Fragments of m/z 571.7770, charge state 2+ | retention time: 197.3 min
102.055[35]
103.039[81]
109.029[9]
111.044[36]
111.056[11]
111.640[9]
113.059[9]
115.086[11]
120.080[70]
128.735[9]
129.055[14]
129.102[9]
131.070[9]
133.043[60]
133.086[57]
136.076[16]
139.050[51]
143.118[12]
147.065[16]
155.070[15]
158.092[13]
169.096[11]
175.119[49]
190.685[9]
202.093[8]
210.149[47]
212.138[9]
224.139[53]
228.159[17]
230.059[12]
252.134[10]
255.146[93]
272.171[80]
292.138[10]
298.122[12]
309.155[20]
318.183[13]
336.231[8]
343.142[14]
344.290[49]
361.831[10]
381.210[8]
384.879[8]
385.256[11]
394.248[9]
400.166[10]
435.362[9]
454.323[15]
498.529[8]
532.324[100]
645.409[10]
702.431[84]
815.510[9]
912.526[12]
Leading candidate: C(cam)S(ph)LGIFLPR (99%)
Mods: carbamidomethylation on C1 and phosphorylation on S2
Calculated mass: 1141.5355 Da
Intensity explained: 46%
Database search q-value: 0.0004
Residues whose order the peaks leave open: C1-S2
Assignments:
mz,ion
120.080,F immonium
133.043,a(1)
158.092,y(1)-NH3
175.119,y(1)
230.059,b(2)-H3PO4
255.146,y(2)-NH3
272.171,y(2)
318.183,internal-GIF
343.142,b(3)-H3PO4
385.256,y(3)
400.166,b(4)-H3PO4
532.324,y(4)
645.409,y(5)
702.431,y(6)
815.510,y(7)

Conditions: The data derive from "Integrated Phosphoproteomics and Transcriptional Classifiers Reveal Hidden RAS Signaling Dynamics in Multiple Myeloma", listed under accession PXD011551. The biological source of the sample is Homo sapiens. Experimental condition: health: multiple myeloma; strain: MM.1S; extract: phosphopeptide enrichment (Fe3+-IMAC). The digest was prepared with trypsin. The fragmentation method was HCD, and the measurements were made on Q Exactive Plus.